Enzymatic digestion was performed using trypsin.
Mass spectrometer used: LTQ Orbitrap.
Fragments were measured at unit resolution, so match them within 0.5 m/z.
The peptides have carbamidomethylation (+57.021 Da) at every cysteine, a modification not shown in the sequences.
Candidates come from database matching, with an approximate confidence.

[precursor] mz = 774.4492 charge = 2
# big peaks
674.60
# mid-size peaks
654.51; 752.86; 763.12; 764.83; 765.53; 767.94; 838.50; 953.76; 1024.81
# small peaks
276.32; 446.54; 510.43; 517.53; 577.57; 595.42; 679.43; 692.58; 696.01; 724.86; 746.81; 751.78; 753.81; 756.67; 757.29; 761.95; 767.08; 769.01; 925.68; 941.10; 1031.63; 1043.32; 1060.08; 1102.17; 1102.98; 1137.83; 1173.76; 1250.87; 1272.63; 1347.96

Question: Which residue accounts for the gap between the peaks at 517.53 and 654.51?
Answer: The gap is 136.98, which matches histidine (H), residue mass 137.06.

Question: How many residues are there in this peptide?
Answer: It contains 15 residues.

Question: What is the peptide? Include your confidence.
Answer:
  TVPLLADAIHAAVTR (confidence 0.99)

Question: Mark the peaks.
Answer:
y2 276.32
y4 446.54
y5 517.53
b6-H2O 577.57
b6 595.42
y6 654.51
y13 2+ 674.60
b7-H2O 692.58
precursor-H2O 2+ 765.53
y7 767.94
y7 13C 769.01
y8 838.50
y9 953.76
y10 1024.81
b10 1031.63
y11 1137.83
b12 1173.76
y13 1347.96